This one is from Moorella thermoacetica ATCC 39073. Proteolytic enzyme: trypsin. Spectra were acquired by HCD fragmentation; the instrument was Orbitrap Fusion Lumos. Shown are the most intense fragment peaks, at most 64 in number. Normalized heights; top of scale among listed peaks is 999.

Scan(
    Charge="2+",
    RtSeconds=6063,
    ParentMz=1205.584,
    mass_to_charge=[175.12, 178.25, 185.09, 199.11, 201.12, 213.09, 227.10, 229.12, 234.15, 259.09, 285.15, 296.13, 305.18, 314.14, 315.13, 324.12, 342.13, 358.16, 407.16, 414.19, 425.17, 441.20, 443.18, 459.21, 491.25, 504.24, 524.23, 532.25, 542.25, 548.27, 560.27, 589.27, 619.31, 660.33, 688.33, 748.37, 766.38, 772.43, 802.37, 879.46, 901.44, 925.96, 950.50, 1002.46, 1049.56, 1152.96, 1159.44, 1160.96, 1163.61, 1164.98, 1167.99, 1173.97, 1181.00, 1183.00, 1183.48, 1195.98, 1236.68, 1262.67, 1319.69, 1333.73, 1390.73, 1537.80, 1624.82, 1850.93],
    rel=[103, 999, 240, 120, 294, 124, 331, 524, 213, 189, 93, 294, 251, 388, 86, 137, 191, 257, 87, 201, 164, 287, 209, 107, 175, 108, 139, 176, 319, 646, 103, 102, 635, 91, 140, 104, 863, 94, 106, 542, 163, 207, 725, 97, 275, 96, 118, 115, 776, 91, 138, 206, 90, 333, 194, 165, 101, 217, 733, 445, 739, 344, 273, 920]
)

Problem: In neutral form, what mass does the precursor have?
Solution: Result 2409.153 Da; calc: (m/z − 1.00728) × 2.

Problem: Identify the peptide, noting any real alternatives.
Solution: VEETTPESFAGVNVALFAGGEASK [fairly high]

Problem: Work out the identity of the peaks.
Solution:
199.11 TP internal
201.12 a2
227.10 PE internal
229.12 b2
234.15 y2
259.09 EE internal
296.13 PES-H2O internal
305.18 y3
314.14 PES internal
315.13 AGGE internal
358.16 b3
441.20 b4-H2O
459.21 b4
491.25 y5
542.25 b5-H2O
548.27 y6
560.27 b5
589.27 PESFAG internal
619.31 y7
748.37 y8-H2O
766.38 y8
879.46 y9
925.96 y19++
950.50 y10
1002.46 b9-H2O
1049.56 y11
1163.61 y12
1262.67 y13
1319.69 y14
1390.73 y15
1537.80 y16
1624.82 y17
1850.93 y19

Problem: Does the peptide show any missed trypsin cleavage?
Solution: It has none.

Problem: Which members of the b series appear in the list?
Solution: b2, b3, b4 and b5.

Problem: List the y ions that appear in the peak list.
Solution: y2, y3, y5, y6, y7, y8, y9, y10, y11, y12, y13, y14, y15, y16, y17 and y19.

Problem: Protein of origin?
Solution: Aspartate-semialdehyde dehydrogenase (asd, Q2RJK9), residues 54 to 77 (other genes whose proteins hold it: 1).